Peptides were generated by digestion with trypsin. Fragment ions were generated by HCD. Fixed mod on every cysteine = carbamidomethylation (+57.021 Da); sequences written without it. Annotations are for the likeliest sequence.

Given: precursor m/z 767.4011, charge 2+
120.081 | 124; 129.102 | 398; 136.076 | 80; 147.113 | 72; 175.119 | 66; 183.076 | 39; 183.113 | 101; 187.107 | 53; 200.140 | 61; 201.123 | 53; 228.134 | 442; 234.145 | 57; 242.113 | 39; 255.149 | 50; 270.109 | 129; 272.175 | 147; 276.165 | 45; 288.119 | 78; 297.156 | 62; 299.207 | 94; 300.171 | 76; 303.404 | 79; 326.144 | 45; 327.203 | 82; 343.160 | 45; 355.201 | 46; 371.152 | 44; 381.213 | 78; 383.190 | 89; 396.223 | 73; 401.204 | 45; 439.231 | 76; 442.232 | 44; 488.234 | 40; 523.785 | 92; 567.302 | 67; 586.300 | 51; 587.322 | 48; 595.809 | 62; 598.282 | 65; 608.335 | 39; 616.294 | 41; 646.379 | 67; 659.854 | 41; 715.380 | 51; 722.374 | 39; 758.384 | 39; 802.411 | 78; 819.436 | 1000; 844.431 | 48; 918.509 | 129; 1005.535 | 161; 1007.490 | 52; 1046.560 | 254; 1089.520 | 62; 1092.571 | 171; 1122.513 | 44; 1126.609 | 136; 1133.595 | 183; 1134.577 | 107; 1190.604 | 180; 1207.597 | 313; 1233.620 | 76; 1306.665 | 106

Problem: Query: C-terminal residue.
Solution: Lysine, K.

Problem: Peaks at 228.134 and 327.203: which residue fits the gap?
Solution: That is a gap of 99.069, so it matches valine (V) (residue mass 99.068).

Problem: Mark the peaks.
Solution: 147.113 (y1 +K) | 234.145 (y2 +S) | 381.213 (y3 +F) | 608.335 (y5 +NL) | 819.436 (y7 +PN) | 918.509 (y8 +V) | 1005.535 (y9 +S) | 1092.571 (y10 +S) | 1207.597 (y11 +D) | 1306.665 (y12 +V) | 228.134 (b3 +AGV) | 327.203 (b4 +V) | 442.232 (b5 +D) | 616.294 (b7 +SS) | 129.102 (y1-H2O) | 802.411 (y7-NH3) | 598.282 (b7-H2O) | 200.140 (a3) | 299.207 (a4) | 187.107 (int(SV)) | 326.144 (int(PNN)) | 401.204 (int(VVDS)) | 439.231 (int(PNNL)) | 586.300 (int(PNNLF)) | 120.081 (Imm-F)

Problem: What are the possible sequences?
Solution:
- AGVVDSSVPNNLFSK [99%]